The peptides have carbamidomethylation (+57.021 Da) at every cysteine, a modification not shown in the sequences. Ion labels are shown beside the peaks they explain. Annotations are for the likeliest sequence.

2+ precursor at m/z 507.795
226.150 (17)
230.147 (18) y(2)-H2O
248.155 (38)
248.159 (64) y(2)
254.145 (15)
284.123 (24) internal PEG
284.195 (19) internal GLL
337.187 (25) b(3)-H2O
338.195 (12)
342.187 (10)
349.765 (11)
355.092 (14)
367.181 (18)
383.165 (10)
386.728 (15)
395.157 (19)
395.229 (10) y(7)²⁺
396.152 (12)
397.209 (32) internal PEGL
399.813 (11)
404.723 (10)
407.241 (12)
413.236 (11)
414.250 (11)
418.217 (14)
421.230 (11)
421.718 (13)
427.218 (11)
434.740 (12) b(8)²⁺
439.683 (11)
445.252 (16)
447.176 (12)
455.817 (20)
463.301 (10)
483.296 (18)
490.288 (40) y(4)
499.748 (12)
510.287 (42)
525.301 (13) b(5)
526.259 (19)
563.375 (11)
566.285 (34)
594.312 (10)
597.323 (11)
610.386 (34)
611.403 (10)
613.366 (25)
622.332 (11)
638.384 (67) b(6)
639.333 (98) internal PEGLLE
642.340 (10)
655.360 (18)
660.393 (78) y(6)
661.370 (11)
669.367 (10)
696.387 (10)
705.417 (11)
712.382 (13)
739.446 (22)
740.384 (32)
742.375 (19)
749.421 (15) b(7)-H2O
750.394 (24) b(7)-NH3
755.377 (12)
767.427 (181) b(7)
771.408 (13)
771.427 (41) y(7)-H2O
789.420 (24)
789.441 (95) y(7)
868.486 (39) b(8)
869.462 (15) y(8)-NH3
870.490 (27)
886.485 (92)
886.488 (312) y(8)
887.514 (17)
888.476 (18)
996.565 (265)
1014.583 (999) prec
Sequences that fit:
* KPEGLLETK (99%)
Theoretical neutral mass: 1013.5757 Da; Intensity explained: 65%; Backbone bonds with an ion: 7 of 8; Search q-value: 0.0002; Protein: Peptidase, M16 family (CCNA_02721, A0A0H3CCX1); Protein positions: 330-338

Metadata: Sample organism: Caulobacter vibrioides NA1000. Sample conditions: strain: NA1000; medium: PYE. Digested with trypsin. MS/MS acquired on timsTOF Pro.